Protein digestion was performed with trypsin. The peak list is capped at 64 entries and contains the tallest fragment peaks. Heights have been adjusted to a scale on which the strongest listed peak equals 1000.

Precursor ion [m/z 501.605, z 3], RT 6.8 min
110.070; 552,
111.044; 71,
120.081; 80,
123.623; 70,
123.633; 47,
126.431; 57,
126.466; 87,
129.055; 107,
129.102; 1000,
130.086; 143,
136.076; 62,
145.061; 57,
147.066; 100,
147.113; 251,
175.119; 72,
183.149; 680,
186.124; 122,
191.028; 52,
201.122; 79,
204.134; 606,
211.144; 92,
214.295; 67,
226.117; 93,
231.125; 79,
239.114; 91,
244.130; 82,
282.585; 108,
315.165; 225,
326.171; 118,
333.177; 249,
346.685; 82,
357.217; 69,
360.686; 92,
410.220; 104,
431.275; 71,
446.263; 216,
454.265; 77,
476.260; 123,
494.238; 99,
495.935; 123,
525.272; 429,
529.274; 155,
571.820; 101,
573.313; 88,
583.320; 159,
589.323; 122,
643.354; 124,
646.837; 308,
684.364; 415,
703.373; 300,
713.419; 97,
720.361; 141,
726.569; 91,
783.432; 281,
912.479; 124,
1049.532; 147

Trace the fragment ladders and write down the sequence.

Precursor m/z 501.605 at 3+ works out to 1501.793 Da neutral mass.

The y ions, taken from the C-terminus, build up from water plus a proton (19.018):
y1 147.113: +128.095 = K
y2 204.134: +57.021 = G
y3 333.177: +129.043 = E
y4 446.263: +113.086 = L/I
y5 583.320: +137.057 = H
y6 684.364: +101.044 = T
y7 783.432: +99.068 = V
y8 912.479: +129.047 = E
y9 1049.532: +137.053 = H
Final y -> MH+: 453.27 = a gap, not read here

b series, read from the N-terminus, beginning at a proton (1.007):
b2 211.144: +210.137 = tentatively L/I + P, order unknown
b3 326.171: +115.027 = D
b4 454.265: +128.094 = K
b6 720.361: +266.096 = tentatively E + H, order unknown

Putting the steps together: <gap 210.137>DKHEVTHLEGK. This is not a full sequence. L stands for leucine or isoleucine, which have the same mass.

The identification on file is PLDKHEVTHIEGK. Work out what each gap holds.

210.137 = PL (calculated 210.137)
Calculated mass 1501.789 Da; observed 1501.793 Da.

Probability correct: 99%
Ions assigned: 147.113 (y1); 204.134 (y2); 333.177 (y3); 446.263 (y4); 583.320 (y5); 684.364 (y6); 783.432 (y7); 912.479 (y8); 1049.532 (y9); 525.272 (y9²⁺); 589.323 (y10²⁺); 646.837 (y11²⁺); 703.373 (y12²⁺); 211.144 (b2); 326.171 (b3); 454.265 (b4); 720.361 (b6); 360.686 (b6²⁺); 410.220 (b7²⁺); 529.274 (b9²⁺); 129.102 (y1-H2O); 130.086 (y1-NH3); 186.124 (y2-H2O); 315.165 (y3-H2O); 573.313 (b5-H2O); 183.149 (a2); 495.935 (parent-NH3³⁺); 201.122 (internal-VT); 239.114 (internal-TH); 244.130 (internal-DK); 110.070 (Imm-H)